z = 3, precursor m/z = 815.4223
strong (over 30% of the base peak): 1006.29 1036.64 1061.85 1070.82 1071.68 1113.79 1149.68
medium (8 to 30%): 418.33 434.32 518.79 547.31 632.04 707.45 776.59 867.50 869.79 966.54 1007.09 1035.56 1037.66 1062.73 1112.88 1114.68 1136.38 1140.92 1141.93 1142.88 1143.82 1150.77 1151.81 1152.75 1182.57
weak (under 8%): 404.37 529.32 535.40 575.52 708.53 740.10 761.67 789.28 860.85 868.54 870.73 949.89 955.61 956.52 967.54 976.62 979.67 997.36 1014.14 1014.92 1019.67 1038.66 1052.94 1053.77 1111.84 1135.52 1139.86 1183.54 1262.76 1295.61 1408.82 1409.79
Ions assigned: y3 +NER 418.33, y4 +E 547.31, y5 +K(+304.21) 979.67, y6 +G 1036.64, y7 +L 1149.68, y7^2 575.52, y8 +L 1262.76, y8^2 632.04, y10^2 +SE 740.10, y12^2 +C(+57.02)V 869.79, y14^2 +GD 955.61, y15^2 +T 1006.29, b1 +(+304.21)-E 434.32, b2 +T 535.40, b4 +GD 707.45, b5 +C(+57.02) 867.50, b6 +V 966.54, b8 +SE 1182.57, b9 +L 1295.61, b10 +L 1408.82, b13^2 +GK(+304.21)E 1014.14, b14^2 +N 1070.82, y4-H2O 529.32, y6-NH3 1019.67, b7-H2O 1035.56, b4 13C 708.53, b5 13C 868.54, b6 13C 967.54, y6 13C 1037.66, y7 13C 1150.77, b8 13C 1183.54, b10 13C 1409.79
Likeliest peptide: (+304.21)-ETGDC(+57.02)VSELLGK(+304.21)ENER
Probability correct: 99%
Formula: C87[13C]14H170N28[15N]2O37S
Calculated monoisotopic mass: 2443.2474 Da
Precursor mass error: -1.0 ppm
Share of listed intensity explained: 58%
Precursor neutral mass: 2443.245 Da

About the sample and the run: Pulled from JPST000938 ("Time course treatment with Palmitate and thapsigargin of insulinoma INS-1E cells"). The sample was prepared from Rattus rattus. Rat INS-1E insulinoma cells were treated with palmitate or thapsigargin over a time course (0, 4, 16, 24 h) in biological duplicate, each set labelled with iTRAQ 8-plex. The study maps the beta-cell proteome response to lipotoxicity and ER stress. The sample: material: INS-1E insulinoma cells; strain: INS-1E. Protease for the digest: trypsin. Instrument: LTQ Orbitrap Velos (fragmentation by CID). Low-resolution MS/MS; allow 0.5 m/z on fragment masses.